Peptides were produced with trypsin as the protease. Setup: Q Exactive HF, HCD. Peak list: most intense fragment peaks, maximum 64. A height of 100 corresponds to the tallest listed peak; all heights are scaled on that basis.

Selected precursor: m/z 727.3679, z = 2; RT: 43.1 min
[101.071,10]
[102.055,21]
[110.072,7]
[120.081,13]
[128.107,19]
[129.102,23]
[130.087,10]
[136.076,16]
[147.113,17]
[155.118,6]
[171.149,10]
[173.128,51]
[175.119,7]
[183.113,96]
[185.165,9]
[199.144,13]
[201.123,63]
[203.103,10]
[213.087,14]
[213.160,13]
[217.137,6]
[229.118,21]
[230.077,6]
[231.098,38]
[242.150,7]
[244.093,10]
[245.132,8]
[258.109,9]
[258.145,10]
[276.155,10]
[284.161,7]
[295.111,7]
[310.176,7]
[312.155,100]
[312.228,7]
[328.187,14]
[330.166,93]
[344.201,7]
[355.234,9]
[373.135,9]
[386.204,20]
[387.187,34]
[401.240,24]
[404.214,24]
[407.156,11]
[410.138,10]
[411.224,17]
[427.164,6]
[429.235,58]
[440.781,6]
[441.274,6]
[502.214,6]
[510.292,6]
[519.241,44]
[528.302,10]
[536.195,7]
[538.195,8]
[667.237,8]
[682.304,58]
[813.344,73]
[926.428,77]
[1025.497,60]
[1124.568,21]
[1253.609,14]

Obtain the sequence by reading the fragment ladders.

The precursor at m/z 727.3679 with charge 2+ has a neutral mass of 1452.721 Da.

y series, C-terminal residue first, counted from water plus a proton (19.018):
y1 147.113: +128.095 = K
y2 276.155: +129.042 = E
y3 404.214: +128.059 = Q
y4 519.241: +115.027 = D
y5 682.304: +163.063 = Y
y6 813.344: +131.040 = M
y7 926.428: +113.084 = L/I
y8 1025.497: +99.069 = V
y9 1124.568: +99.071 = V
y10 1253.609: +129.041 = E
Step from the final y ion to the whole peptide (MH+): 200.12 = a gap that could be L/I + S, or T + V

b ions, from the N-terminus, starting at a proton (1.007):
b2 201.123: +200.116 = a gap that could be L/I + S, or T + V
b3 330.166: +129.043 = E
b4 429.235: +99.069 = V
b5 528.302: +99.067 = V

From these steps alone: (200.116 Da)EVVLMYDQEK. L is written for L/I.

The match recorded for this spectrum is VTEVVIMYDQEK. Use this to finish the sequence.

VT accounts for the 200.116 gap (calc. 200.116).
Its calculated mass is 1452.717 Da, and the precursor gives 1452.721.

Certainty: 0.99
Labelled peaks: 101.071: Imm-Q | 102.055: Imm-E | 129.102: y1-H2O | 130.087: y1-NH3 | 136.076: Imm-Y | 147.113: y1 | 171.149: int(VV-CO) | 173.128: a2 | 183.113: b2-H2O | 185.165: int(VI-CO) | 199.144: int(VV) | 201.123: b2 | 203.103: int(TE-CO) | 213.087: int(TE-H2O) | 213.160: int(VI) | 217.137: int(IM-CO) | 229.118: int(EV) | 231.098: int(TE) | 244.093: int(DQ) | 245.132: int(IM) | 258.109: int(QE) | 258.145: y2-H2O | 276.155: y2 | 295.111: int(MY) | 310.176: int(EVV-H2O) | 312.155: b3-H2O | 312.228: int(VVI) | 328.187: int(EVV) | 330.166: b3 | 344.201: int(VIM) | 373.135: int(DQE) | 386.204: y3-H2O | 387.187: y3-NH3 | 401.240: a4 | 404.214: y3 | 407.156: int(YDQ) | 410.138: int(MYD) | 411.224: b4-H2O | 429.235: b4 | 441.274: int(EVVI) | 502.214: y4-NH3 | 510.292: b5-H2O | 519.241: y4 | 528.302: b5 | 536.195: int(YDQE) | 538.195: int(MYDQ) | 682.304: y5 | 813.344: y6 | 926.428: y7 | 1025.497: y8 | 1124.568: y9 | 1253.609: y10